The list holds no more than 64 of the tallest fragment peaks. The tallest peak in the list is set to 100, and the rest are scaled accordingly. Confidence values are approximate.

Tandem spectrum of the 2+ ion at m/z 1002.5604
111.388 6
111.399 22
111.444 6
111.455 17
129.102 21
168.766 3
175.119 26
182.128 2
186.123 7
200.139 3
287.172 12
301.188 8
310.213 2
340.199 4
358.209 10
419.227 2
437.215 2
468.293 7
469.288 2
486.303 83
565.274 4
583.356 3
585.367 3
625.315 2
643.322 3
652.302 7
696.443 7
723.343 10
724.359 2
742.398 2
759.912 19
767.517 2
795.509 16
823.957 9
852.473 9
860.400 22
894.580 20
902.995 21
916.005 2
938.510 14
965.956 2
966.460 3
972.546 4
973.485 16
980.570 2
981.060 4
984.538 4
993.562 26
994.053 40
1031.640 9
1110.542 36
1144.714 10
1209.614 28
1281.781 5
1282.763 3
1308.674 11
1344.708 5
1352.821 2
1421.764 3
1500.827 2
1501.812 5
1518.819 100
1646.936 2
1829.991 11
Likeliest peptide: KATGKPLVVHLHASQFDR
Match confidence: 99%
Also possible: none in contention
PTMs: none
Monoisotopic mass: 2003.1065 Da
Matched intensity: 83%
Backbone bonds with an ion: 16 of 17
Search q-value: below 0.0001
Source protein: starch synthase (Amuc_1869, B2UN72)
Species: Akkermansia muciniphila
Measured neutral mass: 2003.106 Da
Order taken from the database: F16-D17
Fragment assignments: y1 (175.119), b2-H2O (182.128), int. GK (186.123), b2 (200.139), int. TGK (287.172), b3 (301.188), int. PLV (310.213), b4-H2O (340.199), b4 (358.209), y3 (437.215), b5-H2O (468.293), b5 (486.303), y4 (565.274), b6 (583.356), y5 (652.302), b7 (696.443), y6 (723.343), y13++ (759.912), a8 (767.517), b8 (795.509), y14++ (823.957), y15++ (852.473), y7 (860.400), b9 (894.580), y16++ (902.995), y17++ (938.510), y8 (973.485), p-H2O++ (993.562), p-NH3++ (994.053), b10 (1031.640), y9 (1110.542), b11 (1144.714), y10 (1209.614), b12 (1281.781), y11 (1308.674), b13 (1352.821), y12 (1421.764), y13 (1518.819), b17 (1829.991)

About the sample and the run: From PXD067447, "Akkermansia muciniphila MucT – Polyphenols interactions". Sample origin: Akkermansia muciniphila ATCC BAA-835. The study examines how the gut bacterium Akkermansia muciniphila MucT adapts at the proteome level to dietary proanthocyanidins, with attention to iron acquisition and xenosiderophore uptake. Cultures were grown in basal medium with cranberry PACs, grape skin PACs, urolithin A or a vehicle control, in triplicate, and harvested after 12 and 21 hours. Recorded for this sample: strain: MucT (ATCC BAA-835); material: cells; medium: basal medium; treatment: vehicle control; time: 21 h. Proteolysis was carried out with trypsin. How were the spectra acquired? On Orbitrap Exploris 480, using HCD.